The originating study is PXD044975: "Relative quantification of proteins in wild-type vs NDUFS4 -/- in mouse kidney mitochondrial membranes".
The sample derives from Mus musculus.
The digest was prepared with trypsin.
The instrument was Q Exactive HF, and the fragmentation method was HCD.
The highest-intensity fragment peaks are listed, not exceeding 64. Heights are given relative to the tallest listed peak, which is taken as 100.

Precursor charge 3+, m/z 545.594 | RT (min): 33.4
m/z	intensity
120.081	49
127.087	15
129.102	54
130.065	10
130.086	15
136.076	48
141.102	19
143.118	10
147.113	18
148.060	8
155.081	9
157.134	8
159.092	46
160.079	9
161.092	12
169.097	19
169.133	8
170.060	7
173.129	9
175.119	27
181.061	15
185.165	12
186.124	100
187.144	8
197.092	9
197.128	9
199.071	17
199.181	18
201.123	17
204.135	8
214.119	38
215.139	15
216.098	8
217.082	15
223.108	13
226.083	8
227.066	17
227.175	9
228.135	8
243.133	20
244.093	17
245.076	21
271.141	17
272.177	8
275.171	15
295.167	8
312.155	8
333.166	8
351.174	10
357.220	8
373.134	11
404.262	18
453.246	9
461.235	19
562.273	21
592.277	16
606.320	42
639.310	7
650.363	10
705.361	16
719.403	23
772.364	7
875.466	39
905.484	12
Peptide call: EDINEEWISDKTR
Probability: 99%
PTMs: none
Chemical formula: C69H107N19O27
Intensity explained: 22%
Protein match: NADH-ubiquinone oxidoreductase 75 kDa subunit, mitochondrial (Ndufs1, Q91VD9)
Position in protein: 279-291
Measured neutral mass: 1633.760 Da
Termini: one end was not made by the enzyme
Ions assigned: 159.09 imm W, 175.12 y1, 217.08 a2, 227.07 b2-H2O, 245.08 b2, 373.13 int(NEE), 404.26 y3, 453.25 y7(2+), 606.32 y5, 639.31 y10(2+), 719.40 y6, 905.48 y7